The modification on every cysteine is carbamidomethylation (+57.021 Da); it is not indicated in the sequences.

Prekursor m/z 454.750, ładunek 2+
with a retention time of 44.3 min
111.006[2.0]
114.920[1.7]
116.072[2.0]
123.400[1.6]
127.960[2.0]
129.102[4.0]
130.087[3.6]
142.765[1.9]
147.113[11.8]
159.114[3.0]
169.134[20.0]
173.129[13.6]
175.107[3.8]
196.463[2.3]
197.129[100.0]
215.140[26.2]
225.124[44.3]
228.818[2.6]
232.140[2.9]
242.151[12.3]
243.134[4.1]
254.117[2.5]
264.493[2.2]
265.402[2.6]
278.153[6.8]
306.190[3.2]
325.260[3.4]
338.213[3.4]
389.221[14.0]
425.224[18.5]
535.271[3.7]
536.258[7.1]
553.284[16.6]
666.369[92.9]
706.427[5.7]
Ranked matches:
* [Acetyl]-SLIQFMK (99%)
Mods: acetylation on the N-terminus | Monoisotopic mass: 907.4837 Da | Intensity explained: 60% | Bonds covered: 5 of 6 | Source protein: Carboxypeptidase D (CPD, O75976) | Protein positions: 784-790 | Taxon: Homo sapiens
What each peak is: y1-H2O+ 129.102 | y1-NH3+ 130.087 | y1+ 147.113 | a2+ 215.140 | b2-H2O+ 225.124 | internal IQ 242.151 | b2+ 243.134 | y2+ 278.153 | b3-H2O+ 338.213 | internal IQF 389.221 | y3+ 425.224 | y4-H2O+ 535.271 | y4-NH3+ 536.258 | y4+ 553.284 | y5+ 666.369

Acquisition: In terms of species, the sample is from Homo sapiens. Digestion protease: trypsin. Which fragmentation method? HCD.